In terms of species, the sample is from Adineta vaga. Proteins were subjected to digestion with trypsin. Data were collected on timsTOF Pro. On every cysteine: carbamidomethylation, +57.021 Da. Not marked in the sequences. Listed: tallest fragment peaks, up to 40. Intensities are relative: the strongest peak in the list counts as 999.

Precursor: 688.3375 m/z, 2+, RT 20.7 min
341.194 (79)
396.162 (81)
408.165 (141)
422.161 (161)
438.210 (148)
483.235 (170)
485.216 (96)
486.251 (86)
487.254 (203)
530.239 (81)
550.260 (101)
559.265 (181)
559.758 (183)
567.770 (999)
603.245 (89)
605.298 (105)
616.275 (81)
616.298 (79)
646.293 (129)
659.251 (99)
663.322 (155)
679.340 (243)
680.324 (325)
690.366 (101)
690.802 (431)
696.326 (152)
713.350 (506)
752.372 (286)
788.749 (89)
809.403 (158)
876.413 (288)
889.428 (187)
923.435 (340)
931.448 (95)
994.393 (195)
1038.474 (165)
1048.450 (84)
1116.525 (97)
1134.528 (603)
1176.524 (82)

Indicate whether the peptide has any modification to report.
Negative.

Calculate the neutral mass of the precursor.
1374.660 Da, the result of (m/z minus 1.00728) times 2.

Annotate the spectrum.
483.235	b4-NH3
487.254	y4
616.298	y5
646.293	b5-NH3
663.322	b5
679.340	precursor-H2O^2
696.326	y6-NH3
713.350	y6
876.413	y7
889.428	b7
1176.524	y9

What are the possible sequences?
KAWNYPEPENK (secure)

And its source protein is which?
Malic enzyme (EDS130_LOCUS8638, A0A813XLK7, Adineta ricciae), residues 564 to 574; it is shared, with other genes numbering 6.

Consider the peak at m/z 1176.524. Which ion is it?
m/z 1176.524 represents y9, namely the last 9 residues (WNYPEPENK), charge 1+.

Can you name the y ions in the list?
y4, y5, y6, y7 and y9.

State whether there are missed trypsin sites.
1 found, after K1.